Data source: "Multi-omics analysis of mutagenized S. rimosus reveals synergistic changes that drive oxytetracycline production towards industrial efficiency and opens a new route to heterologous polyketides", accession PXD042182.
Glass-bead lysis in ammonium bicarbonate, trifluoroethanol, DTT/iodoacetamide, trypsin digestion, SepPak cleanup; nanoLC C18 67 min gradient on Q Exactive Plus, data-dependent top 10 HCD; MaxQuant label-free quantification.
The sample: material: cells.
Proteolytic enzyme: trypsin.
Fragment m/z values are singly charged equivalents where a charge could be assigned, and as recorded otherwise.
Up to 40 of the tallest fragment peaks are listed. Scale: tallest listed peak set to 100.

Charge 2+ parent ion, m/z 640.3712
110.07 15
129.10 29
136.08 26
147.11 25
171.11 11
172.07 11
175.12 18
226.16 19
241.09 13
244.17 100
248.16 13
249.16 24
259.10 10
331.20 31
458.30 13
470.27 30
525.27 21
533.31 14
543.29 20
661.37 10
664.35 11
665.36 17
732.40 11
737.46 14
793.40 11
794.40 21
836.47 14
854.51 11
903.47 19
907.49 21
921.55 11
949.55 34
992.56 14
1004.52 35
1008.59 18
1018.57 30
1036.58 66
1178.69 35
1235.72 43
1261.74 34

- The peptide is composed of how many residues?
  Peptide length = 12 residues.

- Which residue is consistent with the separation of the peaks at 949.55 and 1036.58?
  The gap comes to 87.03. The residue that fits is serine (S), residue mass 87.03.

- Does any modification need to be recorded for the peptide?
  No, none.

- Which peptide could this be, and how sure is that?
  TPSTRPPVLSPK (confidence 0.99)

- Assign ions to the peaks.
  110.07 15 unknown
129.10 29 y1-H2O+
136.08 26 unknown
147.11 25 y1+
171.11 11 a2+
172.07 11 unknown
175.12 18 unknown
226.16 19 y2-H2O+
241.09 13 unknown
244.17 100 y2+
248.16 13 unknown
249.16 24 unknown
259.10 10 unknown
331.20 31 y3+
458.30 13 unknown
470.27 30 unknown
525.27 21 unknown
533.31 14 unknown
543.29 20 b5+
661.37 10 unknown
664.35 11 unknown
665.36 17 unknown
732.40 11 unknown
737.46 14 y7+
793.40 11 unknown
794.40 21 unknown
836.47 14 b8+
854.51 11 unknown
903.47 19 unknown
907.49 21 unknown
921.55 11 a9+
949.55 34 b9+
992.56 14 unknown
1004.52 35 unknown
1008.59 18 a10+
1018.57 30 b10-H2O+
1036.58 66 b10+
1178.69 35 y11+
1235.72 43 unknown
1261.74 34 unknown

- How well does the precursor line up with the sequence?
  Using the theoretical m/z of 640.3721, one obtains an error of -1.4 ppm.